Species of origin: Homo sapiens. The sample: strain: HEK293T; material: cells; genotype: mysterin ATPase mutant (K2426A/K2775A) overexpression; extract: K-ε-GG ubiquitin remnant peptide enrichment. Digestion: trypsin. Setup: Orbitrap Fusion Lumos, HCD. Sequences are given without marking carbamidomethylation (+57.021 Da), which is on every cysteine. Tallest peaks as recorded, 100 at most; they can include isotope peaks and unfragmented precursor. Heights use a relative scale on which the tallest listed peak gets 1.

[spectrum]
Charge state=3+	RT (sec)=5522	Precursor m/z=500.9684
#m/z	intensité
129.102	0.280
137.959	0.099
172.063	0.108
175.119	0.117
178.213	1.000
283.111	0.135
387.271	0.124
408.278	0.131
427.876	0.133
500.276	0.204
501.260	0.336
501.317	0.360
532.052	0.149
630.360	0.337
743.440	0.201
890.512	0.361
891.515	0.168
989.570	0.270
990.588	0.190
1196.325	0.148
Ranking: {"GVLK(+114.04)VFLENVIR": "99%"}
Modifications: a diglycine remnant of ubiquitin on K4
Monoisotopic mass: 1499.8824 Da
Precursor mass error: +0.6 ppm
Share of listed intensity explained: 38%
Protein: Histone H4 (H4C1, P62805)
Taxon: Homo sapiens
Measured neutral mass: 1499.883 Da
Residues the ladder does not order: G1-K4, E8-N9, V10-I11
Matched peaks: 129.102 = a2+, 175.119 = y1+, 387.271 = y3+, 630.360 = y5+, 743.440 = y6+, 890.512 = y7+, 891.515 = y7+ isotope, 989.570 = y8+